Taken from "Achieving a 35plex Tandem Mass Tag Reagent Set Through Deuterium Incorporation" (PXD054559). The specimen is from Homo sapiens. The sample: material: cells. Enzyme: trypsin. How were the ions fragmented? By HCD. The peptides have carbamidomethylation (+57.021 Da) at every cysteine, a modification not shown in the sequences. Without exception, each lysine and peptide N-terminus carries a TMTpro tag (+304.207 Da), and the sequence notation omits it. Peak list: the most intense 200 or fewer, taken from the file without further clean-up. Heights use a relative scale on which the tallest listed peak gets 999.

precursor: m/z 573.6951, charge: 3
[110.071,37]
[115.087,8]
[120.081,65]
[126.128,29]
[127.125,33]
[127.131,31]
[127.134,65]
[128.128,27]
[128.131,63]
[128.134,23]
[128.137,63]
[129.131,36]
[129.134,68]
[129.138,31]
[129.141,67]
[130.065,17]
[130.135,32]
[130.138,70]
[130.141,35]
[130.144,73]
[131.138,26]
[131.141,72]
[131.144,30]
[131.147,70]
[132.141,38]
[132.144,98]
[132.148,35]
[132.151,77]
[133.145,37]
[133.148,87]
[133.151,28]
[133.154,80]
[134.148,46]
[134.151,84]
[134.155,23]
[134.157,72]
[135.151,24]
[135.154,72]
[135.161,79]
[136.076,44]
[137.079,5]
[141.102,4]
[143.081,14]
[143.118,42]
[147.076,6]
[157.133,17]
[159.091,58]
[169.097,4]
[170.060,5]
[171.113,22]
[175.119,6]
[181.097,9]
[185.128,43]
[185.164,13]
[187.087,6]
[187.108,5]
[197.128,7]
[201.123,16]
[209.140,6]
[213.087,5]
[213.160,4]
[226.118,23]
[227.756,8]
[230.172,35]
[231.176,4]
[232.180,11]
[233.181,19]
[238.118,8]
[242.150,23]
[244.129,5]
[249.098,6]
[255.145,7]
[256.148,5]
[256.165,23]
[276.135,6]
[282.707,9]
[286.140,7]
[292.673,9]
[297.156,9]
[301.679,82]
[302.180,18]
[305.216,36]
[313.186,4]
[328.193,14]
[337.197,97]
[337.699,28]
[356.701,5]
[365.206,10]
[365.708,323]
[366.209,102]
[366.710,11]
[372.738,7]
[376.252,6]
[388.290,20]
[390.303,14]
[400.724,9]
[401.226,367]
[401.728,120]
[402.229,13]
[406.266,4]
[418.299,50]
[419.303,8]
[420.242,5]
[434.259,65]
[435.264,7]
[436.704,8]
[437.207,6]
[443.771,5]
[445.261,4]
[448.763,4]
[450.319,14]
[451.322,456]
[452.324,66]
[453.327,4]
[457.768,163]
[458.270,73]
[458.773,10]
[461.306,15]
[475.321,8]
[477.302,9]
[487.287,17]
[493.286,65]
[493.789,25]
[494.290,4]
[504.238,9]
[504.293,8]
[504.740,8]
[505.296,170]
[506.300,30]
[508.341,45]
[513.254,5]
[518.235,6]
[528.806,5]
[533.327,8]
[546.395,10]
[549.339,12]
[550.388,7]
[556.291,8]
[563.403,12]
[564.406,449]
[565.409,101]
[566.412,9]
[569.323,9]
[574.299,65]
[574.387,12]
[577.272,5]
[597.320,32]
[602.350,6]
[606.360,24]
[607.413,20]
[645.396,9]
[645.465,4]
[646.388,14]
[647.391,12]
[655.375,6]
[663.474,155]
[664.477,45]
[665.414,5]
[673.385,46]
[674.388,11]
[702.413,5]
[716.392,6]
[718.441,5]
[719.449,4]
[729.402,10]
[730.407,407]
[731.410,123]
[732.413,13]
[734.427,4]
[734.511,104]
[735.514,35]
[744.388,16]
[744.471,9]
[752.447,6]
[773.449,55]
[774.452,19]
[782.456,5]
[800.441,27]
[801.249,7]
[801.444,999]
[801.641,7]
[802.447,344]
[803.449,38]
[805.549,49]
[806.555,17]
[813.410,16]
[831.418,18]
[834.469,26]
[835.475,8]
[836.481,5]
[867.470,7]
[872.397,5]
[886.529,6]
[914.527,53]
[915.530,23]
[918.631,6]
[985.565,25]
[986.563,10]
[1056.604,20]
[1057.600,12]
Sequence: EAPAGALAAVLK, probability 99%
Mods: only the fixed ones
Share of listed intensity explained: 70%
Cleavages seen: 11 of 11
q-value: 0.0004
Source protein: Deoxyhypusine synthase (DHPS, P49366)
Location: 8-19
Organism: Homo sapiens
What each peak is: b6+ 801.444, y1+ 451.322, y2+ 564.406, b5+ 730.407, b6+ iso1 802.447, b2+ 505.296, y3+ 663.474, b5+ iso1 731.410, y4+ 734.511, y2+ iso1 565.409, tag reporter 132.144, tag reporter 133.148, tag reporter 134.151, tag reporter 133.154, tag reporter 135.161, tag reporter 132.151, tag reporter 130.144, tag reporter 135.154, tag reporter 131.141, tag reporter 134.157, tag reporter 131.147, tag reporter 130.138, tag reporter 129.134, tag reporter 129.141, y1+ iso1 452.324, tag reporter 127.134, b1+ 434.259, tag reporter 128.137, tag reporter 128.131, a6+ 773.449, b7+ 914.527, y5+ 805.549, b4+ 673.385, tag reporter 134.148, y3+ iso1 664.477, internal AL 185.128, internal AV-CO 143.118, b6+ iso2 803.449, tag reporter 132.141, tag reporter 133.145, intact tag 305.216, tag reporter 129.131, tag reporter 132.148, y4+ iso1 735.514, tag reporter 130.141, tag reporter 127.125, tag reporter 130.135, tag reporter 127.131, tag reporter 129.138, b2+ iso1 506.300, tag reporter 131.144, tag reporter 126.128, tag reporter 133.151, tag reporter 128.128, tag reporter 131.138, b8+ 985.565, tag reporter 135.151, tag reporter 128.134, internal ALA 256.165, internal GAL 242.150, tag reporter 134.155, internal PAG 226.118, b7+ iso1 915.530, internal AV 171.113, b9+ 1056.604, a6+ iso1 774.452, internal AL-CO 157.133, b2-H2O+ 487.287, y5+ iso1 806.555, internal AA 143.081, b5+ iso2 732.413, internal VL-CO 185.164, b9+ iso1 1057.600, b4+ iso1 674.388, y2-H2O+ 546.395, b8+ iso1 986.563, a2+ 477.302, y2++ 282.707, a4+ 645.396, y2+ iso2 566.412, internal APAG 297.156, internal AA-CO 115.087, b1+ iso1 435.264, b3+ 602.350, a7+ 886.529, y6+ 918.631, b4-H2O+ 655.375, a5+ 702.413, internal AP-CO 141.102, internal VL 213.160, a1+ 406.266, internal AP 169.097, y3-H2O+ 645.465, y1+ iso2 453.327, internal AGAL 313.186